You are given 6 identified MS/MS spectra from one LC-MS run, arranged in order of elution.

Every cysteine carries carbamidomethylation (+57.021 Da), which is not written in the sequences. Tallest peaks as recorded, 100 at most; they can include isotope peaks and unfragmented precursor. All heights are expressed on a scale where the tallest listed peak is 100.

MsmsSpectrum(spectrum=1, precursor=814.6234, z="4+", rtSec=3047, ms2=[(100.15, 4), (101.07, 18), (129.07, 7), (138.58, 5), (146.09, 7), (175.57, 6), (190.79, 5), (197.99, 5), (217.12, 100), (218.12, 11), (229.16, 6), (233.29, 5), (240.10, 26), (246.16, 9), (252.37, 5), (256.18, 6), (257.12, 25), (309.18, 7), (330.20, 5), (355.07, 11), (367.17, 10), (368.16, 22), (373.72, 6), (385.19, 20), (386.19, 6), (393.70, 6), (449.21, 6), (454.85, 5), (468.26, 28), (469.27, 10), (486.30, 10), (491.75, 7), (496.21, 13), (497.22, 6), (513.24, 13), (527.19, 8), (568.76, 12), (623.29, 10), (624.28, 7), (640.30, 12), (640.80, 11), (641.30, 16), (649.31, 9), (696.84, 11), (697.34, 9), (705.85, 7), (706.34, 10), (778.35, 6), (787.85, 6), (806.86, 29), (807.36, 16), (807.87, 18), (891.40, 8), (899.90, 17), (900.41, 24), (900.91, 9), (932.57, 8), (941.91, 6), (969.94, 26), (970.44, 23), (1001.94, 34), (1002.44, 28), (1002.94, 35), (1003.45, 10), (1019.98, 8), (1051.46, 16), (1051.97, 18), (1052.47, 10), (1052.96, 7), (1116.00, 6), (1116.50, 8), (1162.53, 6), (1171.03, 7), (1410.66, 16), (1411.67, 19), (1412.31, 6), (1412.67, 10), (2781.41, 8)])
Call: QQQQQQQQQVGM[+15.9949]WGSLEEDQEHRGEAR isolated at M+1, probability 85%
Modified residues: oxidation on M12 | Explained intensity: 48% | Bond coverage: 11 of 26 | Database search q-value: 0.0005 | Observed mass: 3254.464 Da (M+1 peak) | Order taken from the database: G11-M12, S15-D19, Q20-E25, A26-R27
Peak identities: 101.07 = a1+, 240.10 = b2-NH3+, 246.16 = y2+, 257.12 = b2+, 367.17 = b3-H2O+, 368.16 = b3-NH3+, 385.19 = b3+, 386.19 = b3+ iso1, 491.75 = y8++, 496.21 = b4-NH3+, 497.22 = b4-NH3+ iso1, 513.24 = b4+, 623.29 = b5-H2O+, 624.28 = b5-NH3+, 641.30 = b5+, 778.35 = y13++, 806.86 = y14++, 807.36 = y14++ iso1, 891.40 = y15-NH3++, 899.90 = y15++, 969.94 = y17-CH4SO++, 970.44 = y17-CH4SO++ iso1, 1001.94 = y17++, 1002.44 = y17++ iso1, 1002.94 = y17++ iso2, 1003.45 = y17++ iso3, 1051.46 = y18++, 1051.97 = y18++ iso1, 1052.47 = y18++ iso2, 1171.03 = y20-NH3++

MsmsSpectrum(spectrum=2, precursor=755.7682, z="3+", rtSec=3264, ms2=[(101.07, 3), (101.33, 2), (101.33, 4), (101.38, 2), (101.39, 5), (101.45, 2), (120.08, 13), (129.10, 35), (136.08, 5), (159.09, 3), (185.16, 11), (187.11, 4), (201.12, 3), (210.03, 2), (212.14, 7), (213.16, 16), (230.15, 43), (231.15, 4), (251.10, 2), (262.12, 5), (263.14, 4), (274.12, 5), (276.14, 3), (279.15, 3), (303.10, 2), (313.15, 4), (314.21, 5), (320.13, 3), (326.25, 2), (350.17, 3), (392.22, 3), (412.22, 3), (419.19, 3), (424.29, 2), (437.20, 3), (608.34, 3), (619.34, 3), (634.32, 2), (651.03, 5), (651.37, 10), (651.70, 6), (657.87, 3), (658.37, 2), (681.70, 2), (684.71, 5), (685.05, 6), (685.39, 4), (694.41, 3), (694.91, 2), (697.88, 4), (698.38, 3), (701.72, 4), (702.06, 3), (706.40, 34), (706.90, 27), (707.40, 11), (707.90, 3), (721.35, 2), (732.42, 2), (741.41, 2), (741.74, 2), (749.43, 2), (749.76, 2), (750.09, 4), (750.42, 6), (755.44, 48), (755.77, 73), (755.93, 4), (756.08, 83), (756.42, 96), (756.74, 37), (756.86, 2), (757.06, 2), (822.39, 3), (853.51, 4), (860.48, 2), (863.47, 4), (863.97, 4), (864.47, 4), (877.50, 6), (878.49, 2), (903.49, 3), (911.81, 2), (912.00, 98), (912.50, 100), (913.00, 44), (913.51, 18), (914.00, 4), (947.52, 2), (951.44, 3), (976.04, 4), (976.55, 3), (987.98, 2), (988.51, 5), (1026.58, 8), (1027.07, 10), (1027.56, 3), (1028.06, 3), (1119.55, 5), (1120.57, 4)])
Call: LVTKPSQVPPPSRPPPIPGSGR isolated at M+1, probability 90%
Modified residues: none | Explained intensity: 61% | Bond coverage: 7 of 21 | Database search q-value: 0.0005 | Observed mass: 2264.283 Da (M+1 peak) | Order taken from the database: L1-V2, S6-V8, P10-R13, P14-R22
Peak identities: 101.07 = Q immonium, 185.16 = a2+, 201.12 = internal VT, 212.14 = internal TK-H2O, 213.16 = b2+, 230.15 = internal TK, 231.15 = internal TK iso1, 313.15 = internal PSQ, 314.21 = b3+, 412.22 = internal PSQV, 424.29 = b4-H2O+, 651.03 = y19+++, 651.37 = y19+++ iso1, 651.70 = y19+++ iso2, 657.87 = y13++, 658.37 = y13++ iso1, 684.71 = y20+++, 685.05 = y20+++ iso1, 685.39 = y20+++ iso2, 694.41 = b13++, 694.91 = b13++ iso1, 697.88 = y14-NH3++, 706.40 = y14++, 706.90 = y14++ iso1, 707.40 = y14++ iso2, 707.90 = y14++ iso3, 749.43 = prec-H2O+++, 749.76 = prec-H2O+++ iso1, 750.09 = prec-H2O+++ iso2, 755.44 = prec+++, 755.77 = prec+++ iso1, 853.51 = b8+, 860.48 = y9-NH3+, 863.47 = y17++, 863.97 = y17++ iso1, 864.47 = y17++ iso2, 877.50 = y9+, 903.49 = y18-NH3++, 912.00 = y18++, 912.50 = y18++ iso1, 913.00 = y18++ iso2, 913.51 = y18++ iso3, 976.04 = y19++, 976.55 = y19++ iso1, 1026.58 = y20++

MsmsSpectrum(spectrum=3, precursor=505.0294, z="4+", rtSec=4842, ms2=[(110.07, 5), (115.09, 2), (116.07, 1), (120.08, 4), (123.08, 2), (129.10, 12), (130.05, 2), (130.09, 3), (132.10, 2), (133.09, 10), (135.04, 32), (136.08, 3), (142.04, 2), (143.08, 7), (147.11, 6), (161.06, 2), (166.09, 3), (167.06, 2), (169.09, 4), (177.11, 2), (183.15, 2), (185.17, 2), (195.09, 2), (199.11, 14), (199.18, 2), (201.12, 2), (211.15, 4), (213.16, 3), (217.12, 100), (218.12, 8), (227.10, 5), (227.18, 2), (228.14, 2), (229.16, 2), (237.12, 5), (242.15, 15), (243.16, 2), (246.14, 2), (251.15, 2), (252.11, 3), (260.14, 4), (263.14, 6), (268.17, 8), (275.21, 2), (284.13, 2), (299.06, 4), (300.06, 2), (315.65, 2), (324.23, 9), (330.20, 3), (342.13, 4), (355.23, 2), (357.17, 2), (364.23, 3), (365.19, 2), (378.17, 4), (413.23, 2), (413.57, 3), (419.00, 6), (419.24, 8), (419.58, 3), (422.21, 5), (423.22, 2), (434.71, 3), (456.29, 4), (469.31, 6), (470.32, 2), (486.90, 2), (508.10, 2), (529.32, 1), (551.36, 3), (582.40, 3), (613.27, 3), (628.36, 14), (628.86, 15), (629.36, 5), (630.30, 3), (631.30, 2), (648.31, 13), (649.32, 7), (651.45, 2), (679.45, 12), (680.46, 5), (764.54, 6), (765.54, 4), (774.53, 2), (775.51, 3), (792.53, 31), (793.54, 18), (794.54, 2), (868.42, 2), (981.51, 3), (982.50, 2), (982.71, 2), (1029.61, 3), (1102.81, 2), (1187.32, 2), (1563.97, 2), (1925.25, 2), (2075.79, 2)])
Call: GHGLGPEIPEDLYHLIKK isolated at M+1, probability 99%
Modified residues: none | Explained intensity: 21% | Bond coverage: 10 of 17 | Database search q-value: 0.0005 | Observed mass: 2016.088 Da (M+1 peak) | Order taken from the database: G1-H2, P9-E10, D11-I16
Peak identities: 110.07 = H immonium, 129.10 = y1-H2O+, 130.09 = y1-NH3+, 136.08 = Y immonium, 147.11 = y1+, 195.09 = b2+, 252.11 = b3+, 260.14 = b6++, 275.21 = y2+, 315.65 = b7-H2O++, 365.19 = b4+, 419.24 = y10+++, 422.21 = b5+, 423.22 = b5+ iso1, 628.36 = y10++, 628.86 = y10++ iso1, 629.36 = y10++ iso2, 630.30 = b7-H2O+, 648.31 = b7+, 649.32 = b7+ iso1, 1029.61 = y8+

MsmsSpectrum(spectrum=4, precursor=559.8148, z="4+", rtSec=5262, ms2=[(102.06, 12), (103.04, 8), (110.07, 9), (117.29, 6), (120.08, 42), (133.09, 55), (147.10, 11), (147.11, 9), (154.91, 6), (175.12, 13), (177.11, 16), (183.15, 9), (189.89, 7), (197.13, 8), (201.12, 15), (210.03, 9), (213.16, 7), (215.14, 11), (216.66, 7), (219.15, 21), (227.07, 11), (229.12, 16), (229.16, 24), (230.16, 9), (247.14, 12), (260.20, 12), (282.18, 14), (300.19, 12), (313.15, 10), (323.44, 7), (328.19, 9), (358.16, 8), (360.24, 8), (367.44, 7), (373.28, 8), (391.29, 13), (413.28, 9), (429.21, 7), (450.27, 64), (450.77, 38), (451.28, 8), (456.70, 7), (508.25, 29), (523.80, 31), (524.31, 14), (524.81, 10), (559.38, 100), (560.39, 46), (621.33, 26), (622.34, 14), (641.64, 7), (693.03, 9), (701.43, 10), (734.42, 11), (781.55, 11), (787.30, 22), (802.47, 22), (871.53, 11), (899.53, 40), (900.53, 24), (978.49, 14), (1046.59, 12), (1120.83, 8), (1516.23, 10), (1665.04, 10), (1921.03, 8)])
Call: AVHEAILEDLVFPTEIVGKR, probability 99%
Modified residues: none | Explained intensity: 42% | Bond coverage: 10 of 19 | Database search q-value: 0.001 | Observed mass: 2235.230 Da | Peptide ends: one end was not made by the enzyme | Order taken from the database: A1-A5, E8-D9, L10-V11, E15-V17, G18-K19
Peak identities: 102.06 = E immonium, 110.07 = H immonium, 120.08 = F immonium, 175.12 = y1+, 328.19 = internal DLV, 358.16 = internal LED, 360.24 = y3+, 450.27 = y8++, 450.77 = y8++ iso1, 508.25 = b5+, 523.80 = y9++, 524.31 = y9++ iso1, 524.81 = y9++ iso2, 621.33 = b6+, 622.34 = b6+ iso1, 701.43 = y6+, 734.42 = b7+, 802.47 = y7+, 899.53 = y8+, 900.53 = y8+ iso1, 978.49 = b9+, 1046.59 = y9+

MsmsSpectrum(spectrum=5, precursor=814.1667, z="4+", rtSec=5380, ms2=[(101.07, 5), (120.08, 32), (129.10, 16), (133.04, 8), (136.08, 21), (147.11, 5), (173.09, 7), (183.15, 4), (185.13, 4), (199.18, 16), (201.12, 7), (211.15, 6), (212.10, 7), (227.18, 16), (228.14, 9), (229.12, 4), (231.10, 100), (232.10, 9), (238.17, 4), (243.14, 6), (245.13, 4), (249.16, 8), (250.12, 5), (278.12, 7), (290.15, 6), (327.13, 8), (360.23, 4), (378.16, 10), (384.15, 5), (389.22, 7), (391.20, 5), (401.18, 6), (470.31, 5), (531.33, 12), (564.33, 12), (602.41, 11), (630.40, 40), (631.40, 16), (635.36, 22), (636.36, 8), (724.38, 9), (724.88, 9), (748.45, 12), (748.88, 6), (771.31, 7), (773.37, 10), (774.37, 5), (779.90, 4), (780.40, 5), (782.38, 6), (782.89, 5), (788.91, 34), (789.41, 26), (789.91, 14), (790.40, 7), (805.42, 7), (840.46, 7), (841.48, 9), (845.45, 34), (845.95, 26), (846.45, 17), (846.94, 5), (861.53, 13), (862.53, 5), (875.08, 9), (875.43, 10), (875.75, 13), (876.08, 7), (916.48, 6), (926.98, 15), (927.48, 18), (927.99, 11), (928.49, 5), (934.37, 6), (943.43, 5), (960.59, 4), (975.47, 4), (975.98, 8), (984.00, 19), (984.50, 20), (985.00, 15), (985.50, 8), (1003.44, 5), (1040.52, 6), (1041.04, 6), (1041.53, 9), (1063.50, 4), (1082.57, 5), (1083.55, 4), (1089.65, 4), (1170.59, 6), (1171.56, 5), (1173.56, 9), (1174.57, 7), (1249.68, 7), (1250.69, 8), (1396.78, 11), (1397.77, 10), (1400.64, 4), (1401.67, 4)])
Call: KIAAFVPNDGCLNYIEENDEVLIAGFGRK isolated at M+1, probability 98%
Modified residues: only the fixed ones | Explained intensity: 66% | Bond coverage: 16 of 28 | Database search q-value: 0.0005 | Observed mass: 3252.638 Da (M+1 peak) | Order taken from the database: K1-F5, P7-C11, E17-D19, G25-F26, G27-R28
Peak identities: 120.08 = F immonium, 129.10 = y1-H2O+, 133.04 = C(cam) immonium, 136.08 = Y immonium, 147.11 = y1+, 185.13 = internal IA, 199.18 = internal LI-CO, 201.12 = internal EV-CO, 212.10 = internal PN, 227.18 = internal LI, 228.14 = internal LN, 229.12 = internal EV, 243.14 = internal IE, 250.12 = internal NY-CO, 278.12 = internal NY, 290.15 = internal AAF, 327.13 = internal PND, 360.23 = y3+, 384.15 = internal PNDG, 389.22 = internal AAFV, 391.20 = internal LNY, 531.33 = b5+, 564.33 = y5+, 602.41 = a6+, 630.40 = b6+, 631.40 = b6+ iso1, 635.36 = y6+, 636.36 = y6+ iso1, 724.38 = y13++, 724.88 = y13++ iso1, 748.45 = y7+, 773.37 = b14-H2O++, 779.90 = y14-H2O++, 780.40 = y14-NH3++, 782.38 = b14++, 782.89 = b14++ iso1, 788.91 = y14++, 789.41 = y14++ iso1, 789.91 = y14++ iso2, 845.45 = y15++, 845.95 = y15++ iso1, 846.45 = y15++ iso2, 861.53 = y8+, 875.08 = y23+++, 926.98 = y16++, 927.48 = y16++ iso1, 927.99 = y16++ iso2, 928.49 = y16++ iso3, 960.59 = y9+, 975.47 = y17-NH3++, 975.98 = y17-NH3++ iso1, 984.00 = y17++, 984.50 = y17++ iso1, 985.00 = y17++ iso2, 985.50 = y17++ iso3, 1040.52 = y18++, 1089.65 = y10+, 1173.56 = b11+, 1174.57 = b11+ iso1

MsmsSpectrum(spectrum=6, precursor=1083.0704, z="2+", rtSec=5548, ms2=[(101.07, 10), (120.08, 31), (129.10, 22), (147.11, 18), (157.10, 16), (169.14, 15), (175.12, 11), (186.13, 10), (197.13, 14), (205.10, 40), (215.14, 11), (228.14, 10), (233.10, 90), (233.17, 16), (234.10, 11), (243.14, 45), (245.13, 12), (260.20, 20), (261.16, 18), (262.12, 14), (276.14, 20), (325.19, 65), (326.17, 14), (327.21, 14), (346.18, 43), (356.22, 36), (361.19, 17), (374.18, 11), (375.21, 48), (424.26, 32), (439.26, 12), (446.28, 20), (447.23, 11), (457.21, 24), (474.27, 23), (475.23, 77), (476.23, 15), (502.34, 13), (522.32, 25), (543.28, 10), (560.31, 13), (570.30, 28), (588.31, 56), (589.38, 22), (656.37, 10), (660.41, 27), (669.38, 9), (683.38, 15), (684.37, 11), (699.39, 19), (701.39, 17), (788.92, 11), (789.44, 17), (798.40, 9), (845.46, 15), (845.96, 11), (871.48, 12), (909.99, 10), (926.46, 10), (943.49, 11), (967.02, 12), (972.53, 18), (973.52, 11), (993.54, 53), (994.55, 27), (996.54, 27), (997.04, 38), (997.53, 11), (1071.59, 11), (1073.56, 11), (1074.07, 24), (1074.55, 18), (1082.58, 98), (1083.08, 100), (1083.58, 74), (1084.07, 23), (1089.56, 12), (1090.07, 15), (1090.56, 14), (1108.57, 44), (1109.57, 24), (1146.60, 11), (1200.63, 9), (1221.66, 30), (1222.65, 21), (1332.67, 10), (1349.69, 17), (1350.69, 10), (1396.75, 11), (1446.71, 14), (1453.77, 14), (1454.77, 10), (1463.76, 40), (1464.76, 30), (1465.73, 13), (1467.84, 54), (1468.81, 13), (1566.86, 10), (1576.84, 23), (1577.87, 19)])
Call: TMLELLNQLDGFEASNKIK isolated at M+1, probability 99%
Modified residues: none | Explained intensity: 61% | Bond coverage: 14 of 18 | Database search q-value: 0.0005 | Observed mass: 2164.126 Da (M+1 peak) | Order taken from the database: T1-M2, G11-F12, A14-S15, N16-K17
Peak identities: 101.07 = Q immonium, 120.08 = F immonium, 129.10 = y1-H2O+, 147.11 = y1+, 205.10 = a2+, 215.14 = internal LE-CO, 228.14 = internal LN, 233.10 = b2+, 234.10 = b2+ iso1, 243.14 = internal LE, 245.13 = internal ML, 260.20 = y2+, 346.18 = b3+, 374.18 = internal MLE, 447.23 = a4+, 457.21 = b4-H2O+, 475.23 = b4+, 476.23 = b4+ iso1, 502.34 = y4+, 560.31 = a5+, 570.30 = b5-H2O+, 588.31 = b5+, 660.41 = y6+, 683.38 = b6-H2O+, 701.39 = b6+, 788.92 = y14++, 789.44 = y7+, 798.40 = b7-NH3+, 845.46 = y15++, 845.96 = y15++ iso1, 909.99 = y16++, 926.46 = b8-NH3+, 943.49 = b8+, 993.54 = y9+, 994.55 = y9+ iso1, 1073.56 = prec-H2O++, 1074.07 = prec-NH3++, 1082.58 = prec++, 1083.08 = prec++ iso1, 1083.58 = prec++ iso2, 1084.07 = prec++ iso3, 1108.57 = y10+, 1109.57 = y10+ iso1, 1221.66 = y11+, 1332.67 = y12-NH3+, 1349.69 = y12+, 1350.69 = y12+ iso1, 1446.71 = y13-NH3+, 1463.76 = y13+, 1464.76 = y13+ iso1, 1576.84 = y14+

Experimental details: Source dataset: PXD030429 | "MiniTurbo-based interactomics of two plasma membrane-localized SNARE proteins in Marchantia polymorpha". Derived from Marchantia polymorpha. The study sets up miniTurbo-based proximity biotin labelling in the liverwort Marchantia polymorpha, using the plasma membrane SNARE proteins MpSYP12A and MpSYP13B as baits. Streptavidin pulldowns are compared with a Myc co-immunoprecipitation approach to identify candidate interactors of each SNARE. The proteins were cleaved with trypsin. Spectra from Q Exactive, fragmentation method HCD.